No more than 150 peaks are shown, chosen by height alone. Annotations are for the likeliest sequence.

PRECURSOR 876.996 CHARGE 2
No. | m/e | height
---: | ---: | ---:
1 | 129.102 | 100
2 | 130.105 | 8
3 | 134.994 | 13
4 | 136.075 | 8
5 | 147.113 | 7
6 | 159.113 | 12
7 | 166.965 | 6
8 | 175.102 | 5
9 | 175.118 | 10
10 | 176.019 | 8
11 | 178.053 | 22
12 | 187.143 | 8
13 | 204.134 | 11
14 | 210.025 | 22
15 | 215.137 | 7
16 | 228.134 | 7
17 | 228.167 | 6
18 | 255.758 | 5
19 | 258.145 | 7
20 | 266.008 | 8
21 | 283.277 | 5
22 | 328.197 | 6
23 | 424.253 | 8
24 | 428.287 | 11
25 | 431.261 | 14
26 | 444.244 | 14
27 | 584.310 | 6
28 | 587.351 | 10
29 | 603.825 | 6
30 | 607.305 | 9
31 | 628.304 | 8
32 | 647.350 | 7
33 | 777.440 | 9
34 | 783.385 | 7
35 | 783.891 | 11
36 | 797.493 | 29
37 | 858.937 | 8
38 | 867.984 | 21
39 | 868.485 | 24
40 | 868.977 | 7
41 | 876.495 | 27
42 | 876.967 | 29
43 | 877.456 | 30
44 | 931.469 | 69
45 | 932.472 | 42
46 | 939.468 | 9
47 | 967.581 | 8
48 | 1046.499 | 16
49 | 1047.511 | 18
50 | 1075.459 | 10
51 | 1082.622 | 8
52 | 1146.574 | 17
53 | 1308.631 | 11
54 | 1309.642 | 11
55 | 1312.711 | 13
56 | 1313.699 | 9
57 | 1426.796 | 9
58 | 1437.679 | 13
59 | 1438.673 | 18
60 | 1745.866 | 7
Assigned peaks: y1 (147.11), y2 (204.13), y4 (431.26), y6 (587.35), y8 (797.49), y11 (1082.62), y13 (1312.71), y15 2+ (777.44), b3 (328.20), y1-H2O (129.10), b4-NH3 (424.25), b9-NH3 (939.47), b12-NH3 2+ (603.83), prec-H2O 2+ (867.98), y1-H2O M+1 (130.11), prec-H2O 2+ M+1 (868.49)
First choice: QAKLTEDGLPLGVNLGK
P(correct): 99%
PTMs: none; Chemical formula: C77H133N21O25; Explained intensity: 32%; Bond coverage: 9 of 16; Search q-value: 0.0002; Species: Homo sapiens; Precursor neutral mass: 1751.977 Da
Likely also present: SVKEYVDPNNIFGNR (2+), giving y1 (175.12), b4 (444.24), b5 (607.31), y8 (931.47), y9 (1046.50), y11 (1308.63), y12 (1437.68)

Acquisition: Organisms in this study: Homo sapiens and Mus musculus. Enzyme used for proteolysis: trypsin. The data come from Q Exactive.